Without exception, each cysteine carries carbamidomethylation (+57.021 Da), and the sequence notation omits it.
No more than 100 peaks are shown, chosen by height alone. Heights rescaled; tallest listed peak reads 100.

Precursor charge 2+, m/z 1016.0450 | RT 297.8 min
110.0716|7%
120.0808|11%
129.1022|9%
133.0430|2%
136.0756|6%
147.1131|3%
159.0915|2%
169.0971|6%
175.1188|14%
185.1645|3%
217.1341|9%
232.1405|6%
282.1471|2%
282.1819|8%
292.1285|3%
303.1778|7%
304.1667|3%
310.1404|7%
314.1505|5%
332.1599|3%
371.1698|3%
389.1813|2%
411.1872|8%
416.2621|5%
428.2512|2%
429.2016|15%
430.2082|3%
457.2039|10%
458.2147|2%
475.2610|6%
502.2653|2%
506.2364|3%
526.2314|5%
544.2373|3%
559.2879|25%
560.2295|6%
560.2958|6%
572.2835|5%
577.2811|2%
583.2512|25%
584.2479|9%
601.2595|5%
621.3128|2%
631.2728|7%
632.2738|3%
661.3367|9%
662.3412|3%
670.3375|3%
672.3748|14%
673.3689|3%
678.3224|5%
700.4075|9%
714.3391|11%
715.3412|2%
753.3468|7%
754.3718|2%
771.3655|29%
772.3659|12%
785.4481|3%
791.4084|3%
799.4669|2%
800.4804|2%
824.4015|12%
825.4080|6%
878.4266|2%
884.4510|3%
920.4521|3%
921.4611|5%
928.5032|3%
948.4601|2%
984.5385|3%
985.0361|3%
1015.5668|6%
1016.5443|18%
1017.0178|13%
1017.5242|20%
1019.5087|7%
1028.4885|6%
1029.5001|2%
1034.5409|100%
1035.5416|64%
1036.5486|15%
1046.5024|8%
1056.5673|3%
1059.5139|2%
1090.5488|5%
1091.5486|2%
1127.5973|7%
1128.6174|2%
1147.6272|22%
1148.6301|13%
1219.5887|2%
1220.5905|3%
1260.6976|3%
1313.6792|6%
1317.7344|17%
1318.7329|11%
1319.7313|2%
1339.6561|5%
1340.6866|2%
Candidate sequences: {"[Gln->pyro-Glu]-QTPFSGLGLIPIYWSNVR": 0.90}
Mods: cyclisation to pyroglutamate on the N-terminus | Formula: C97H143N23O25 | Monoisotopic mass: 2030.0625 Da | Precursor error: +6.3 ppm | Intensity explained: 60% | Cleavages seen: 12 of 17 | Protein match: Neurotrypsin (PRSS12, P56730) | Residues: 221-238 | Taxon: Homo sapiens | Observed mass: 2030.075 Da | Residues whose order the peaks leave open: Q1-P3, P11-I12, S15-V17
Fragment annotation:
- 120.0808: imm. F
- 136.0756: imm. Y
- 159.0915: imm. W
- 175.1188: y1
- 282.1471: a3
- 292.1285: b3-H2O
- 310.1404: b3
- 314.1505: PFS-H2O internal
- 332.1599: PFS internal
- 389.1813: PFSG internal
- 457.2039: b4
- 475.2610: y4
- 502.2653: PFSGL internal
- 526.2314: b5-H2O
- 544.2373: b5
- 559.2879: PFSGLG internal
- 560.2958: PFSGLG internal isotope
- 583.2512: b6-H2O
- 601.2595: b6
- 661.3367: y5
- 662.3412: y5 isotope
- 714.3391: b7
- 715.3412: b7 isotope
- 753.3468: b8-H2O
- 771.3655: b8
- 772.3659: b8 isotope
- 824.4015: y6
- 825.4080: y6 isotope
- 884.4510: b9
- 920.4521: y7-NH3
- 1034.5409: y8
- 1035.5416: y8 isotope
- 1036.5486: y8 2nd isotope
- 1147.6272: y9
- 1148.6301: y9 isotope
- 1260.6976: y10
- 1317.7344: y11
- 1318.7329: y11 isotope
- 1319.7313: y11 2nd isotope

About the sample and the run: Taxon: Homo sapiens. The sample: material: ejaculated spermatozoa. The proteins had been digested by trypsin. Fragmentation type: HCD.